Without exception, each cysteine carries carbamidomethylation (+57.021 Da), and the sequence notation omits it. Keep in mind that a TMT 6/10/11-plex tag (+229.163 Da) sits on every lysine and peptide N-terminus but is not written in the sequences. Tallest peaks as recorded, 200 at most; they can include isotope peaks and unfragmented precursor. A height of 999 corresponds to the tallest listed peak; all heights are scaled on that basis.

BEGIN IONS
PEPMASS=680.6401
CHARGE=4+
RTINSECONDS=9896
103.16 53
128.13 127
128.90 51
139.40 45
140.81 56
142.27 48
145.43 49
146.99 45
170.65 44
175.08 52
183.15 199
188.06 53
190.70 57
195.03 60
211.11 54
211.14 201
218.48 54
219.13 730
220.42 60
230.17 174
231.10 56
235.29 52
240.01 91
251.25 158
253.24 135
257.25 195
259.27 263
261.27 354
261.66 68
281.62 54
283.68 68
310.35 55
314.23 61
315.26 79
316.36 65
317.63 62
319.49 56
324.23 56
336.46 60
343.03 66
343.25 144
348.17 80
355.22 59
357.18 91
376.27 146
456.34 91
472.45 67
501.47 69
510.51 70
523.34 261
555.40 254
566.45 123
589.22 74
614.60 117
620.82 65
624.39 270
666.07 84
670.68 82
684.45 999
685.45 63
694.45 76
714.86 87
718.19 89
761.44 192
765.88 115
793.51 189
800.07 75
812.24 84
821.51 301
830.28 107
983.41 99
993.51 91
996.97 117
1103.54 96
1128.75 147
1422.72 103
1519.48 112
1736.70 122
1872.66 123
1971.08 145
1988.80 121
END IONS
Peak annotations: y1 +K (376.27), y2 +F (523.34), y3 +T (624.39), y4 +H (761.44), b1 +I (343.25), b2 +L (456.34), b3 +V (555.40), b4 +E (684.45), b5 +H (821.51), y7-17 (1103.54), a1 (315.26), a5 (793.51), internal PLI (324.23), internal IQD (357.18), intact tag (230.17), tag reporter (128.13), b4 iso1 (685.45)
Shortlist:
#1 ILVEHPLIQDIVQACHTFK (firm)
Mods: only the fixed ones; Chemical formula: C119[13C]8H205N29[15N]2O32S; Bonds covered: 9 of 18; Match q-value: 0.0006; Neutral mass: 2718.531 Da; Residues whose order the peaks leave open: P6-C15

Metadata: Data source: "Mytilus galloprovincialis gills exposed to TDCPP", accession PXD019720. The sample under study is from Mytilus galloprovincialis. The sample: run type: fraction series; material: gills; mixed conditions: control, solvent control (acetone) and TDCPP 10 µg/L at 7 and 28 days; extract: high pH reversed-phase peptide fraction; fraction: fraction 7. The peptides come from proteins digested with trypsin. Note that the instrument was LTQ Orbitrap Elite.